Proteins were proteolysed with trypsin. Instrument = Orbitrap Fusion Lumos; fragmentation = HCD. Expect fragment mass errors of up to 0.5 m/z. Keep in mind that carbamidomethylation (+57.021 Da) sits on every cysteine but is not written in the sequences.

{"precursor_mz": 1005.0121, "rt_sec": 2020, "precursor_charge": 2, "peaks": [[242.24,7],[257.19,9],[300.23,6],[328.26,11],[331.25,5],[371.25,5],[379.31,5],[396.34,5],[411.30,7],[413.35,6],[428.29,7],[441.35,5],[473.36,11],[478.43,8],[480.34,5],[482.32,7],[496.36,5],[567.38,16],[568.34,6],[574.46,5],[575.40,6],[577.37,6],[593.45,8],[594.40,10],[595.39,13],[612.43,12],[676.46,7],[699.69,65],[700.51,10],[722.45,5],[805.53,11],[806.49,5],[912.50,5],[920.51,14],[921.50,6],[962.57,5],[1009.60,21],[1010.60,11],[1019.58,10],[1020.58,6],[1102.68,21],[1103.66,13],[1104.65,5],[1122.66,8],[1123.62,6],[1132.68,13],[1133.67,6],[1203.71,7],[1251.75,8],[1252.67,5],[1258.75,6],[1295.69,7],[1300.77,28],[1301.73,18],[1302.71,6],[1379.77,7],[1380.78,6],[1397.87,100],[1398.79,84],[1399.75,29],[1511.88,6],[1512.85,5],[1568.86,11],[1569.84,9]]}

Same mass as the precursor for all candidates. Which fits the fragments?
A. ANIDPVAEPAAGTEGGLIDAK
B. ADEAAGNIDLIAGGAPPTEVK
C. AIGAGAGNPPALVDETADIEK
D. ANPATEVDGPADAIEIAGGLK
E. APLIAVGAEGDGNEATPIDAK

C

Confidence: 99%
Assignments: b3 at 242.24; y3-H2O at 371.25; a6 at 413.35; b6 at 441.35; b7-H2O at 480.34; y5 at 575.40; y11-H2O²⁺ at 593.45; b8-H2O at 594.40; b8-NH3 at 595.39; b8 at 612.43; y6 at 676.46; y13²⁺ at 699.69; y7 at 805.53; b10 at 806.49; y8 at 920.51; y8 M+1 at 921.50; a12 at 962.57; y9 at 1019.58; y9 M+1 at 1020.58; y10 at 1132.68; y10 M+1 at 1133.67; y11 at 1203.71; y12 at 1300.77; y12 M+1 at 1301.73; y13-H2O at 1379.77; y13 at 1397.87; y13 M+1 at 1398.79; y14 at 1511.88; y14 M+1 at 1512.85; y15 at 1568.86; y15 M+1 at 1569.84